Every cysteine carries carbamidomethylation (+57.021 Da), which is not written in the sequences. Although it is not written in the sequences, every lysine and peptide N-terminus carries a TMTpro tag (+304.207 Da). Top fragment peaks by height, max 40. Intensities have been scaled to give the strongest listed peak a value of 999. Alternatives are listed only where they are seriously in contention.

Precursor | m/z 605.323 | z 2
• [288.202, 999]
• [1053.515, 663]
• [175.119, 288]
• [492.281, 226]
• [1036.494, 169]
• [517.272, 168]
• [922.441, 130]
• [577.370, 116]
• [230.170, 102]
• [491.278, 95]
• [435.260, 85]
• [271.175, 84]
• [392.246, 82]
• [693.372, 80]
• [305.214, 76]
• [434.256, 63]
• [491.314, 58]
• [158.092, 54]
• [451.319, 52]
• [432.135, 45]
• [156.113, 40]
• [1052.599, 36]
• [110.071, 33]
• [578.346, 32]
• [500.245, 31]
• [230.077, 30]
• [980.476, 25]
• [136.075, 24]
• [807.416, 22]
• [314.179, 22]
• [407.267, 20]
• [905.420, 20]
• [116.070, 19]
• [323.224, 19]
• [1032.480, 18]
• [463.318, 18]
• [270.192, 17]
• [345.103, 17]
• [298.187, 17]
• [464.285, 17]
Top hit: SVSDNDIR
Probability correct: 0.99
Formula: C43[13C]7H85N13[15N]2O19; Neutral mass: 1208.631 Da
Assignments:
y1-NH3	158.092
y1	175.119
internal DN	230.077
y2-H2O	270.192
y2-NH3	271.175
y2	288.202
tag ion	305.214
internal DND	345.103
b1	392.246
internal SDND	432.135
a2	463.318
b2	491.314
y4-NH3	500.245
y4	517.272
b3	578.346
b4	693.372
b5	807.416
b6-NH3	905.420
b6	922.441

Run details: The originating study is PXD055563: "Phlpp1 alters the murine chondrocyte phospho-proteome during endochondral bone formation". Sample origin: Mus musculus. Digested with trypsin. The spectra were recorded on Orbitrap Fusion Lumos.